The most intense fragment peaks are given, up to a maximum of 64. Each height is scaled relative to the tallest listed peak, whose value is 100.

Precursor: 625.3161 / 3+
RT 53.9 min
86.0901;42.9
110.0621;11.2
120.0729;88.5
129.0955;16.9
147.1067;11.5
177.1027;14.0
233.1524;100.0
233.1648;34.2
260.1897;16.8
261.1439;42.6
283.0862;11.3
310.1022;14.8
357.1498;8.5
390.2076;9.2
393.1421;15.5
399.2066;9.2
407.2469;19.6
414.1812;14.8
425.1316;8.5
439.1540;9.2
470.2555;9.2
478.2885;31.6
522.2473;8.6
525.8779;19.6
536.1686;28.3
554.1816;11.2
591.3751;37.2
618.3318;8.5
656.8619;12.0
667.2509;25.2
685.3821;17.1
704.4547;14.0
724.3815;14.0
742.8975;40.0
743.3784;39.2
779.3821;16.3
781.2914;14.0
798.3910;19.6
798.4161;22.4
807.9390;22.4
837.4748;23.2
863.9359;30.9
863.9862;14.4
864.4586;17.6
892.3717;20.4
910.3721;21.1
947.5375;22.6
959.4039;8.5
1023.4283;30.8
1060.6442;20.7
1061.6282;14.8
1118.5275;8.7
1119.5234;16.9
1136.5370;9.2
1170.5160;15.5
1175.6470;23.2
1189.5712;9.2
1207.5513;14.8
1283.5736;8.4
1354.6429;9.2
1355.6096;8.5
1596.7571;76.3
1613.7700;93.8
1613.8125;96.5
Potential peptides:
* FLEN[+0.9840]GHDLNELLAFIK	0.98
Molecular formula: C87H132N20O26
Precursor mass error: -19.0 ppm
Intensity explained: 29%
Bond coverage: 9 of 15
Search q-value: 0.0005
Order not fixed by the main ion series: F1-L2, N9-E10, L12-K16
Annotated peaks:
mz,ion
1613.8125,y14
1596.7571,b14-H2O
742.8975,y13 2+
591.3751,y5
233.1648,a2
1175.6470,y10
947.5375,y8
798.4161,y14-H2O 2+
1060.6442,y9
685.3821,y12 2+
1170.5160,b10
656.8619,y11 2+
439.1540,internal-EN[+0.9840]GH
390.2076,b3
1283.5736,b11

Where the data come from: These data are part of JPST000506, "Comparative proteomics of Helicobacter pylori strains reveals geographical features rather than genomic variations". Sample conditions: organism: Helicobacter pylori. The proteins underwent trypsin digestion.